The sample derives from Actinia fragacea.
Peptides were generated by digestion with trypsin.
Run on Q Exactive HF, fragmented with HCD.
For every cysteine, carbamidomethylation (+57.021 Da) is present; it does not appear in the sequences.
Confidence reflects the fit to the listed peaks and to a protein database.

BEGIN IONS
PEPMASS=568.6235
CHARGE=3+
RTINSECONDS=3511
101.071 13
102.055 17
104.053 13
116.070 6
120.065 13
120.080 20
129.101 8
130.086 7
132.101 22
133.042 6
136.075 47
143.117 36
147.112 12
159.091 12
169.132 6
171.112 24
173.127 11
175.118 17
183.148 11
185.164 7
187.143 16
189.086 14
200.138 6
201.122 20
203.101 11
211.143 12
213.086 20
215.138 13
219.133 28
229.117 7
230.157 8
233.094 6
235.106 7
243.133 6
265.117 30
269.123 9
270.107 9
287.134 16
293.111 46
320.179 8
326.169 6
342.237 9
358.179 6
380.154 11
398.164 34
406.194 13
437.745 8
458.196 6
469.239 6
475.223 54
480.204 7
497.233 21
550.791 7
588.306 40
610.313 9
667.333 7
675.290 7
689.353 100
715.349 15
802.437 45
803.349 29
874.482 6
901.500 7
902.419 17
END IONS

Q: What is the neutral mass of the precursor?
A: In daltons, 1702.849, from (m/z − 1.00728) × 3.

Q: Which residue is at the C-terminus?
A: Arginine (R)

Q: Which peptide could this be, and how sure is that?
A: YELPDGQVITIGNER
Assignment confidence: 99%

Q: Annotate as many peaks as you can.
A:
  175.118 y1
  475.223 y4
  588.306 y5
  689.353 y6
  802.437 y7
  901.500 y8
  293.111 b2
  406.194 b3
  675.290 b6
  803.349 b7
  902.419 b8
  287.134 y2-NH3
  458.196 y4-NH3
  265.117 a2
  143.117 int(IG-CO)
  171.112 int(IG)
  183.148 int(LP-CO)
  187.143 int(IT-CO)
  211.143 int(LP)
  213.086 int(PD)
  215.138 int(IT)
  243.133 int(EL)
  270.107 int(PDG)
  326.169 int(LPD)
  398.164 int(PDGQ)
  497.233 int(PDGQV)
  610.313 int(PDGQVI)
  101.071 imm(Q)
  102.055 imm(E)
  136.075 imm(Y)

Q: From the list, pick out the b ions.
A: b2, b3, b6, b7 and b8.

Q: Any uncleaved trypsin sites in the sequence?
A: It has none.

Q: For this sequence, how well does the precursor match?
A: Calc. m/z 568.6248, error -2.3 ppm.